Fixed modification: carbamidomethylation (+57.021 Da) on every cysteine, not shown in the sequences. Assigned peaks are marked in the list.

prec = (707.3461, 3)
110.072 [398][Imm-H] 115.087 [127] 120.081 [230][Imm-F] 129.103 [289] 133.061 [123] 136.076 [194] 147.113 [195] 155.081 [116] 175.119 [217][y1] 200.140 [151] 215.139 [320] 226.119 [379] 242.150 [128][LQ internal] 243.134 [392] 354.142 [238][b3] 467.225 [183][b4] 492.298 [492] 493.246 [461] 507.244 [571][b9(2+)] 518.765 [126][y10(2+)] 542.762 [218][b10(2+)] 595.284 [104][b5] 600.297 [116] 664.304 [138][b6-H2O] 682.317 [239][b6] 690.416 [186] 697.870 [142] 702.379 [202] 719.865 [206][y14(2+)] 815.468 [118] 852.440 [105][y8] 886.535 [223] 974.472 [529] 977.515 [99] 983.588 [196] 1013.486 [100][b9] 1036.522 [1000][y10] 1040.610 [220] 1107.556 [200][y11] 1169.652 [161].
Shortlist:
* [+42.0106]-SSHLQSPPHAPSSAAFGFPR [90%]
Mods: acetylation on the N-terminus
Elemental formula: C95H138N28O28
Calculated mass: 2119.0235 Da
Mass error: -3.3 ppm
Matched intensity: 45%
Bonds covered: 8 of 19
Organism: Homo sapiens
Order taken from the database: S1-H3, P7-H9, P11-S12, S13-P19

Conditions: The sample was obtained from Homo sapiens. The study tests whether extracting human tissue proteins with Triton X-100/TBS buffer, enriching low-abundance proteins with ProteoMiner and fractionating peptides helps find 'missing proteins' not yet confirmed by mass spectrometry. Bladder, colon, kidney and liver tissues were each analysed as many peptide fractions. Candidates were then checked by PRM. MS/MS fragmentation: HCD.